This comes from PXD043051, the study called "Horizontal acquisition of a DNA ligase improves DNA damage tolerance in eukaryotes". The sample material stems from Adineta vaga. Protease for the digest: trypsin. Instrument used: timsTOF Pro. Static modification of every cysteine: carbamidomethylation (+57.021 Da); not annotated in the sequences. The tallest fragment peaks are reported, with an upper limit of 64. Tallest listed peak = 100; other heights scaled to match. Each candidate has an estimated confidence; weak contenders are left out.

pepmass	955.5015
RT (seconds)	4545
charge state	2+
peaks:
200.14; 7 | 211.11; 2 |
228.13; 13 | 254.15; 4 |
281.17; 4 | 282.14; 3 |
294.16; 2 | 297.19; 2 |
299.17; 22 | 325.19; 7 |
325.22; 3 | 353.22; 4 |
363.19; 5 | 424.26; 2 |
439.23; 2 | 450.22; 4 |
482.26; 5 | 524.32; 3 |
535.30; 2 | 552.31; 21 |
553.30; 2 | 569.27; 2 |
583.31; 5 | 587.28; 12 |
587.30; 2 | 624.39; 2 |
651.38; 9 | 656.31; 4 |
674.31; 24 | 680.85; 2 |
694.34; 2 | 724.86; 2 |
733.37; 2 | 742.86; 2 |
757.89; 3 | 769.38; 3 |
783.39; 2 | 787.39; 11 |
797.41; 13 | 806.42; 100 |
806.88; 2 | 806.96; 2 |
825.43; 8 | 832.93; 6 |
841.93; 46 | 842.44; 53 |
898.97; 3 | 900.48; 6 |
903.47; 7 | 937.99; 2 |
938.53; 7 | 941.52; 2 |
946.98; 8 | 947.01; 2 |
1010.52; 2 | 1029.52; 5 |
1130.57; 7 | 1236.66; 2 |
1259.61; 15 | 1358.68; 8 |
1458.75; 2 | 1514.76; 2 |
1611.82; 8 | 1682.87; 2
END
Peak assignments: 363.19 -> y3 +TDK, 450.22 -> y4 +S, 587.28 -> y5 +H, 674.31 -> y6 +S, 787.39 -> y7 +L, 900.48 -> y8 +L, 1029.52 -> y9 +E, 1130.57 -> y10 +T, 1259.61 -> y11 +E, 1358.68 -> y12 +V, 757.89 -> y14(2+) +GV, 1611.82 -> y15 +P, 806.42 -> y15(2+), 1682.87 -> y16 +A, 841.93 -> y16(2+), 228.13 -> b2 +NI, 299.17 -> b3 +A, 552.31 -> b6 +PGV, 651.38 -> b7 +V, 1010.52 -> b10 +ETE, 656.31 -> y6-18, 769.38 -> y7-18, 797.41 -> y15-18(2+), 832.93 -> y16-18(2+), 211.11 -> b2-17, 282.14 -> b3-17, 200.14 -> a2, 524.32 -> a6, 946.98 -> parent-17(2+), 254.15 -> internal PGV, 325.19 -> internal APGV, 353.22 -> internal PGVV, 482.26 -> internal PGVVE, 583.31 -> internal PGVVET, 842.44 -> y16(2+)+i
Assignment: NIAPGVVETELLSHSTDK - 99%
Modified residues: none
Chemical formula: C82H136N22O30
Calculated monoisotopic mass: 1908.9793 Da
Precursor error: +4.8 ppm
Matched intensity: 86%
Cleavages seen: 13 of 17
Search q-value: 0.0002
Observed mass: 1908.988 Da
Peptide ends: one end was not made by the enzyme
Order not fixed by the main ion series: N1-I2, G5-V6, T16-K18